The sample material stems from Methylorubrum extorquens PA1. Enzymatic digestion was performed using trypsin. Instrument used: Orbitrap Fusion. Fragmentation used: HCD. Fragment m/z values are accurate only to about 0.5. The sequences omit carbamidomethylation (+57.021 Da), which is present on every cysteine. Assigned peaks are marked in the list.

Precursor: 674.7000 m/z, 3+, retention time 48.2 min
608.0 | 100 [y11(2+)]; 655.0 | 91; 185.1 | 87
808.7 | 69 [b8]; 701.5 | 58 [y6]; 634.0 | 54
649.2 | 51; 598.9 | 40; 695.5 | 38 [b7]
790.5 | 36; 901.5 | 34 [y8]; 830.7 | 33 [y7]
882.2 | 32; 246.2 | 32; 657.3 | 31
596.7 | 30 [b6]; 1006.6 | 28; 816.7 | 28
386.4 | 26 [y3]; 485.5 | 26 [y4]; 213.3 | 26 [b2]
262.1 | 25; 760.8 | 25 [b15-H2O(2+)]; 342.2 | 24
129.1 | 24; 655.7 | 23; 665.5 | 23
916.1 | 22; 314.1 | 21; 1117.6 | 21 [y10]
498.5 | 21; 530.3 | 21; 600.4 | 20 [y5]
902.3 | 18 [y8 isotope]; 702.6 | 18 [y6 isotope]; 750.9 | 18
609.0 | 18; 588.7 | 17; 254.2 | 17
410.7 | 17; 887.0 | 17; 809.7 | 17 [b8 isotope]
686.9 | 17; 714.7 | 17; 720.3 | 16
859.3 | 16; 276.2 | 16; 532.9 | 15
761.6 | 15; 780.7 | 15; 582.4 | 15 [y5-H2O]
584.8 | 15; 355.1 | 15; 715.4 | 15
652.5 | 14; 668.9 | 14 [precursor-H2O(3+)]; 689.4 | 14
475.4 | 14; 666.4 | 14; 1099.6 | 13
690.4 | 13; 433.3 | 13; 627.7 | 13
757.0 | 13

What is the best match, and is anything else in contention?
LVTKGPVLPSEAETDVNPR - 99%

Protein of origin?
Ribosomal RNA small subunit methyltransferase H (rsmH, A9VW37), residues 294 to 312.

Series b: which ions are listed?
b2, b6, b7 and b8.

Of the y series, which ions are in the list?
y3, y4, y5, y6, y7, y8, y10 and y11.